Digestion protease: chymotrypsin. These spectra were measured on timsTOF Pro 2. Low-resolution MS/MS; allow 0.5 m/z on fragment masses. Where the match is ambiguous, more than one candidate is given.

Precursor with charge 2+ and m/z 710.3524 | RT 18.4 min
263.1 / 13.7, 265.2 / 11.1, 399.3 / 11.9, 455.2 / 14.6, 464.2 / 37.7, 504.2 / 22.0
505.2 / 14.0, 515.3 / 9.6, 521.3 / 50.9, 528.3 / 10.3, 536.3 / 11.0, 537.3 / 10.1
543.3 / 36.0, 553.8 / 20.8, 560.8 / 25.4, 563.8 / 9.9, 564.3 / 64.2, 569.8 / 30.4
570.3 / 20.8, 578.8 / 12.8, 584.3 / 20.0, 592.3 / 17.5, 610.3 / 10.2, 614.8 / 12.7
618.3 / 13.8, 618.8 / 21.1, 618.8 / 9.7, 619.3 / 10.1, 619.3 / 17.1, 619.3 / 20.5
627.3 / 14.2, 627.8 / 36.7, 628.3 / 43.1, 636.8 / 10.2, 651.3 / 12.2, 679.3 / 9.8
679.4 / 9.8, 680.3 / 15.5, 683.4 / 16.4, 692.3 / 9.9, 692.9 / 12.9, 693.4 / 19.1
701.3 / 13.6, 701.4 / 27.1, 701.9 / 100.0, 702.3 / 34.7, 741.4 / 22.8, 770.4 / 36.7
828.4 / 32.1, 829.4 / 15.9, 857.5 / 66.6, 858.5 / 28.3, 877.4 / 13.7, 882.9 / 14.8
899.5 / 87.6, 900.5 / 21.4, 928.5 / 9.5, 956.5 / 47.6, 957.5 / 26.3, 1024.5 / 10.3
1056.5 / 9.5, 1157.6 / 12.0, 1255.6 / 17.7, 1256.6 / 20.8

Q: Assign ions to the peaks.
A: y4+ at 464.2; y5+ +G at 521.3; y6+ +A at 592.3; y7+ +S at 679.3; y9+ +PT at 877.4; b5+ at 543.3; b7+ +PT at 741.4; b8+ +S at 828.4; b9+ +A at 899.5; b10+ +G at 956.5; b13++ +PNS at 627.8; y5-NH3+ at 504.2; a5+ at 515.3; a10+ at 928.5; precursor-H2O++ at 701.4; b8+ M+1 at 829.4; b9+ M+1 at 900.5; b10+ M+1 at 957.5

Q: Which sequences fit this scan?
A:
  IGRDTPTSAGPNSF, 90%

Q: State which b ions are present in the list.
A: b5, b7, b8, b9, b10 and b13.

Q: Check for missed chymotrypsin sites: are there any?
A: No, none.